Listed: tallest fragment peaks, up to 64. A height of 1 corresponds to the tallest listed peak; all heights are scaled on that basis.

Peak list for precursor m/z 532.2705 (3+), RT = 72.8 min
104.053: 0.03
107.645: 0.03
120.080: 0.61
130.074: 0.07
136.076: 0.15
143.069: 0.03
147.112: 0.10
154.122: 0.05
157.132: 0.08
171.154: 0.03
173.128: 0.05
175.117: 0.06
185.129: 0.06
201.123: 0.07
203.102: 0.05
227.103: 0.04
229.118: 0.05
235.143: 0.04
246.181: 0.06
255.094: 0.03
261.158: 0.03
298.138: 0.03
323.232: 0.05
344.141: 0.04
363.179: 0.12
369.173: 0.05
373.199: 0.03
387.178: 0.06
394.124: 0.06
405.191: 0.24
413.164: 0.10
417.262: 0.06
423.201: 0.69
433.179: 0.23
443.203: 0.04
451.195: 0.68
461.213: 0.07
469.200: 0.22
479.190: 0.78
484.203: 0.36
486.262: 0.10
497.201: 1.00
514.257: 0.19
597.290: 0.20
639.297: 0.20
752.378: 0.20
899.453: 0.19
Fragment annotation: 147.112 is y1 +K; 246.181 is y2 +V; 639.297 is y5 +N(deam)DY; 752.378 is y6 +I; 899.453 is y7 +F; 413.164 is b4; 484.203 is b5 +A; 597.290 is b6 +I; 298.138 is int(PEA); 369.173 is int(PEAA); 394.124 is int(N(deam)DY); 120.080 is immonium F; 136.076 is immonium Y
Proposed sequence: DPEAAIVFIN(deam)DYVK (confidence 95%)
Formula: C74H111N15O24 | Monoisotopic mass: 1593.7926 Da | Precursor error: -1.9 ppm | Backbone bonds with an ion: 8 of 13 | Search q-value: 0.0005 | Precursor neutral mass: 1593.790 Da | Stretches of unproven order: D1-A4, N10-Y12

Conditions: The digestion used trypsin.